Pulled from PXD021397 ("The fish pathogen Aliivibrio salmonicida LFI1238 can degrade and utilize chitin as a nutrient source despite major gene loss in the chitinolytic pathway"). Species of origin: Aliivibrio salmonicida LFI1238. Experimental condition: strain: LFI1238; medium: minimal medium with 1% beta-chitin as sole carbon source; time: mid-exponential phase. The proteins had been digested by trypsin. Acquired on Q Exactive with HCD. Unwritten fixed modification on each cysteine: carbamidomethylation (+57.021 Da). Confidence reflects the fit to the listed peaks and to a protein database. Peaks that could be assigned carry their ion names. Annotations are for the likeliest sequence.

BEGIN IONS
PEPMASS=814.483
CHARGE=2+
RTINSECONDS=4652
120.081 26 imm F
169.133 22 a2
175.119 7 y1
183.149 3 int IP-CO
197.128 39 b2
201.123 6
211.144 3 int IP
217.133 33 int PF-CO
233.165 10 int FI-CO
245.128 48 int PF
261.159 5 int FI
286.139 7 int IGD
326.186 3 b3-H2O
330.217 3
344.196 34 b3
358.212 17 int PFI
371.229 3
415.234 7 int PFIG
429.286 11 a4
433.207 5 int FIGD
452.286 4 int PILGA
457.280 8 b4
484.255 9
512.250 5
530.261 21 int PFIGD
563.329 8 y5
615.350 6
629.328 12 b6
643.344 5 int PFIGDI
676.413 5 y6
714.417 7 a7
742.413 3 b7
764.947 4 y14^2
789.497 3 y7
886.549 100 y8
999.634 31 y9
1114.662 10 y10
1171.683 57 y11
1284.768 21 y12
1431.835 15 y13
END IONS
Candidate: VPFIGDIPILGALFR (confident)
Mods: none
Elemental formula: C80H126N18O18
Share of listed intensity explained: 95%
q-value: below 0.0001
Protein: Type II/III secretion system protein (VSAL_II0369, B6EQZ3)
Location: 363-377